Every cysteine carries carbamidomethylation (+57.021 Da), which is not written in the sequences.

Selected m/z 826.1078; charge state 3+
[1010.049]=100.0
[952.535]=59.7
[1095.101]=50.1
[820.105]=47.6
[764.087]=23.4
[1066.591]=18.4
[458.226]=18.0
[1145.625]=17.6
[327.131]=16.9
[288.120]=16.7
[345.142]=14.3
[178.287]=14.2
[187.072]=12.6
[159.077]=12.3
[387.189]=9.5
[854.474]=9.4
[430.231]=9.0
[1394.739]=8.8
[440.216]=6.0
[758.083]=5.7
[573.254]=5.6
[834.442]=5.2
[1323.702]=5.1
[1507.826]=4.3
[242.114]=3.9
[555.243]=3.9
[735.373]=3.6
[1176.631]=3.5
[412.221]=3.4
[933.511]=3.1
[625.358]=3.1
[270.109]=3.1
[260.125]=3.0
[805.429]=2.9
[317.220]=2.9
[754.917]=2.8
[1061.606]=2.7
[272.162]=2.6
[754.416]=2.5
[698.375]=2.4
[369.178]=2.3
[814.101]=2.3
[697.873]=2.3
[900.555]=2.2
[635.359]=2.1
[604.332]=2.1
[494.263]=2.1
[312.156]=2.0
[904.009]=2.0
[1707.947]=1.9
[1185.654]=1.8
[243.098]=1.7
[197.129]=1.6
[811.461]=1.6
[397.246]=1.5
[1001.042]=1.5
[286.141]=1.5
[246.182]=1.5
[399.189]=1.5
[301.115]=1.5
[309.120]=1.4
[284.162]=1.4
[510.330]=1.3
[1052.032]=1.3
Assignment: DATGIDPVSLIAFDKVVMTADAVK (high)
PTMs: none | Theoretical neutral mass: 2475.2931 Da | Error: +3.4 ppm | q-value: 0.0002 | Observed mass: 2475.302 Da | Order taken from the database: D1-A2, S9-L10, T19-D21, V23-K24
Annotation: 159.077 -> a_2+, 187.072 -> b_2+, 197.129 -> PV internal, 246.182 -> y_2+, 260.125 -> a_3+, 270.109 -> b_3-H2O+, 272.162 -> TGI internal, 284.162 -> PVS internal, 286.141 -> GID internal, 288.120 -> b_3+, 312.156 -> DPV internal, 317.220 -> y_3+, 327.131 -> b_4-H2O+, 345.142 -> b_4+, 387.189 -> TGID internal, 397.246 -> PVSL internal, 399.189 -> DPVS internal, 430.231 -> a_5+, 440.216 -> b_5-H2O+, 458.226 -> b_5+, 510.330 -> PVSLI internal, 555.243 -> b_6-H2O+, 573.254 -> b_6+, 604.332 -> y_6+, 697.873 -> y_13++, 698.375 -> y_13++ isotope, 735.373 -> y_7+, 754.416 -> y_14++, 754.917 -> y_14++ isotope, 764.087 -> y_22+++, 820.105 -> parent-H2O+++, 834.442 -> y_8+, 854.474 -> y_16++, 904.009 -> y_17++, 933.511 -> y_9+, 952.535 -> y_18++, 1001.042 -> y_19-H2O++, 1010.049 -> y_19++, 1061.606 -> y_10+, 1066.591 -> y_20++, 1095.101 -> y_21++, 1145.625 -> y_22++, 1176.631 -> y_11+, 1323.702 -> y_12+, 1394.739 -> y_13+, 1507.826 -> y_14+, 1707.947 -> y_16+

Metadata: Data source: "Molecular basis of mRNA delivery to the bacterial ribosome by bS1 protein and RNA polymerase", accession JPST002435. This sample is of Escherichia coli origin. Conditions of this sample: fraction: peptide SEC fraction 7. Cleavage enzyme: trypsin. The instrument in this experiment was Orbitrap Fusion Lumos; ions were fragmented by HCD.